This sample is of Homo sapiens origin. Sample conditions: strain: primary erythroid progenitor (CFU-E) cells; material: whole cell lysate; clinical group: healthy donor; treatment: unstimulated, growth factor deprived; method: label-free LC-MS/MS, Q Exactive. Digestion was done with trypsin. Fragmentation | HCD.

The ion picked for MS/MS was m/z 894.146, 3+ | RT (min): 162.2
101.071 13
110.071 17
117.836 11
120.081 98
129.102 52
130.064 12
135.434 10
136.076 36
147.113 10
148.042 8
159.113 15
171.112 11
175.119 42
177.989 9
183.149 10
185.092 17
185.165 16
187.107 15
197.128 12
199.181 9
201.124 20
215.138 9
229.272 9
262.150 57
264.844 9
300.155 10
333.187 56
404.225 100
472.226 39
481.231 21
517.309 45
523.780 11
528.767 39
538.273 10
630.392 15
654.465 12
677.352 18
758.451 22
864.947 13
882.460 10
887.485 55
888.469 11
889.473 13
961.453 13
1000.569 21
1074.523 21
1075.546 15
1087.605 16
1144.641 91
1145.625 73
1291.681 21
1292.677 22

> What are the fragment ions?
101.071 = imm(Q), 120.081 = imm(F), 159.113 = a2, 175.119 = y1, 187.107 = b2, 197.128 = TL-H2O internal, 201.124 = SL internal, 215.138 = TL internal, 262.150 = y2, 333.187 = y3, 404.225 = y4, 472.226 = b9-H2O²⁺, 481.231 = b9²⁺, 517.309 = y5, 528.767 = b10-H2O²⁺, 630.392 = y6, 758.451 = y7, 887.485 = y8, 888.469 = precursor-NH3³⁺, 961.453 = b9, 1000.569 = y9, 1074.523 = b10, 1087.605 = y10, 1144.641 = y11, 1291.681 = y12, 1292.677 = y12+i

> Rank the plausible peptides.
1. SVNKTDSQTLLTTFGSLEQLIAASR [0.99]

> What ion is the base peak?
Ion y4 is the peak at m/z 404.225: the last 4 residues (AASR), charge 1+.